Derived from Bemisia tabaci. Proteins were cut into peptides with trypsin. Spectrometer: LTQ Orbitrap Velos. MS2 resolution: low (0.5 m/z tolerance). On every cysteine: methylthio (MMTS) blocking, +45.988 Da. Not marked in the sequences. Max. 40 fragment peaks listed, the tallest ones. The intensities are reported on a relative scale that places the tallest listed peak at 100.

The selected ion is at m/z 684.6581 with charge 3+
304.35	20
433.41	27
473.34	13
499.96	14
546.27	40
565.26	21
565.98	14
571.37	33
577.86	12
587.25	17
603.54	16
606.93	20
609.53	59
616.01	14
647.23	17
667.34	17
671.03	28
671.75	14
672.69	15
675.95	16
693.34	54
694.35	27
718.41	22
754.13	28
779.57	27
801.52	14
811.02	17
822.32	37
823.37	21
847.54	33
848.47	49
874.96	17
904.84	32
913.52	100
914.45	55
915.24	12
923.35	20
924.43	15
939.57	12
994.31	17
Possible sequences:
  IIMHMKEDMTEFLEER: confident
Elemental formula: C88H142N22O28S3 | Calculated mass: 2050.9526 Da | Precursor error: -0.1 ppm | Share of listed intensity explained: 57% | Backbone bonds with an ion: 10 of 15 | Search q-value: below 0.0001 | Order taken from the database: M3-H4, M5-D8, L13-E14
Identified fragments:
304.35: y2+
433.41: y3+ or b7-H2O++
499.96: b8++
546.27: y4+
565.26: b9++
606.93: b10-H2O++
609.53: y14+++
616.01: b10++
647.23: y15+++
693.34: y5+
694.35: y5+ 13C
754.13: b12++
779.57: y12++
801.52: b13-H2O++
822.32: y6+
823.37: y6+ 13C
874.96: b14++
913.52: y14++
923.35: y7+
939.57: b15++